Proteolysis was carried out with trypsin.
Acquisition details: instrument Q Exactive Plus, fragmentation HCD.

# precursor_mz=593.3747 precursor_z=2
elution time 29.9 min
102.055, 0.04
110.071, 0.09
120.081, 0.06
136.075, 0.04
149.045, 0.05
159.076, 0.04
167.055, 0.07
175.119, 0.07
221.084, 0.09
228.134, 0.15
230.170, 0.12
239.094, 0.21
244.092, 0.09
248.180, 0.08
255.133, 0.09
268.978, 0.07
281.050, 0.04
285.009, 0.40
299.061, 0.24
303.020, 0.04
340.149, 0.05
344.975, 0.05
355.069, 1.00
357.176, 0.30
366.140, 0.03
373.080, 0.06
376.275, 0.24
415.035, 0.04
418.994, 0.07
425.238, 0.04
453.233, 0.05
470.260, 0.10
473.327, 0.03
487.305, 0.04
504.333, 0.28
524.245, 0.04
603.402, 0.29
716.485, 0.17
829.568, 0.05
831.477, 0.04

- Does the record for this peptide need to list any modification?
  Yes, this peptide has a TMT 6/10/11-plex tag on K8.

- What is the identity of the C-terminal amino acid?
  K (lysine).

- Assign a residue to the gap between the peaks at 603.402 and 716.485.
  Difference 113.083, in line with leucine or isoleucine (L/I) (residue mass 113.084).

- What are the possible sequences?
  1) INELLVQK(+229.16) (confident)

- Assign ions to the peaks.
  376.275 [y1] | 504.333 [y2] | 603.402 [y3] | 716.485 [y4] | 829.568 [y5] | 228.134 [b2] | 357.176 [b3] | 470.260 [b4] | 487.305 [y2-NH3] | 340.149 [b3-NH3] | 453.233 [b4-NH3] | 102.055 [imm(E)] | 230.170 [whole tag]

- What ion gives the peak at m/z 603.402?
  m/z 603.402 represents y3, namely the last 3 residues (VQK), charge 1+.

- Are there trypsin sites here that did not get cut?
  No missed cleavages.

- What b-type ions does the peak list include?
  b2, b3 and b4.